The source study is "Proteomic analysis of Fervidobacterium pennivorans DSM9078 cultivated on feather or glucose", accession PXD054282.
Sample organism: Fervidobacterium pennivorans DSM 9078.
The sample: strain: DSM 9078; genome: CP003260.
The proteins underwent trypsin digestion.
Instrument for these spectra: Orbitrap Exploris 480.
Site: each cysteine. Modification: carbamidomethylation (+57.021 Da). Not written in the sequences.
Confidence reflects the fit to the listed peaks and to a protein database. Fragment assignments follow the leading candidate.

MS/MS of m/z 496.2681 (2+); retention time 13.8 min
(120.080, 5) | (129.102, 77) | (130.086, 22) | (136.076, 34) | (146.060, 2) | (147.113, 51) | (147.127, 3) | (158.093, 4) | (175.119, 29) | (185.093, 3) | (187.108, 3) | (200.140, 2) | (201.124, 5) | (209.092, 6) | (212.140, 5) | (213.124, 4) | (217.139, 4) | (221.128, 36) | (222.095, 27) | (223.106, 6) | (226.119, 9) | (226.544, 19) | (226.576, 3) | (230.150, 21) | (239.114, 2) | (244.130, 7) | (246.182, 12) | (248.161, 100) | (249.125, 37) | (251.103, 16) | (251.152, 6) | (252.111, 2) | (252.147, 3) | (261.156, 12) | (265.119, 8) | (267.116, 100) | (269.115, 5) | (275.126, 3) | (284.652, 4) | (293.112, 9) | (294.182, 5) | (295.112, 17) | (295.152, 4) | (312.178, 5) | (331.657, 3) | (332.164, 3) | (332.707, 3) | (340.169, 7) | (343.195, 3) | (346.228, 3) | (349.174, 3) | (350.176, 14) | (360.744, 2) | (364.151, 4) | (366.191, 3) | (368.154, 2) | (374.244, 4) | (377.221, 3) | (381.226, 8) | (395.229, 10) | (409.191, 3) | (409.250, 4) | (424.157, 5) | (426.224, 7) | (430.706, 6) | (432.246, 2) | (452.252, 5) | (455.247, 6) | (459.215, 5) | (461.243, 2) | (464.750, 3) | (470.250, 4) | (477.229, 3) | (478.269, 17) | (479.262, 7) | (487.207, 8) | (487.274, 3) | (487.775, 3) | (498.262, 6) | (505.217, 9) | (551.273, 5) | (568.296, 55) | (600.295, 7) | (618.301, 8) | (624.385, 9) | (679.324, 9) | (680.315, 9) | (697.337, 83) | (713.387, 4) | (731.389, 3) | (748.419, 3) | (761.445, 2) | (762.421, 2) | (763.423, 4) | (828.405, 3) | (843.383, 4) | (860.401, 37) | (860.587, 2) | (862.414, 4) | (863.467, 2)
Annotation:
147.113 y1 +K
261.156 y2 +N
374.244 y3 +I
624.385 y5 +HL
761.445 y6 +H
381.226 y6^2
368.154 b3 +ETH
505.217 b4 +H
618.301 b5 +L
731.389 b6 +I
366.191 b6^2
129.102 y1-H2O
130.086 y1-NH3
244.130 y2-NH3
487.207 b4-H2O
600.295 b5-H2O
828.405 b7-NH3
Top candidate: ETHHLINK - 0.90
Calculated mass: 990.5247 Da
Error: -3.1 ppm
Cleavages seen: 6 of 7
Organism: Fervidobacterium pennivorans
Stretches of unproven order: E1-T2
Probably co-isolated: MYEAANHR, charge 2, m/z 496.22; its peaks: y1 175.119, b2 295.112, y2 312.178, b3 424.157, y3 426.224, y5 568.296, y6 697.337, y7 860.401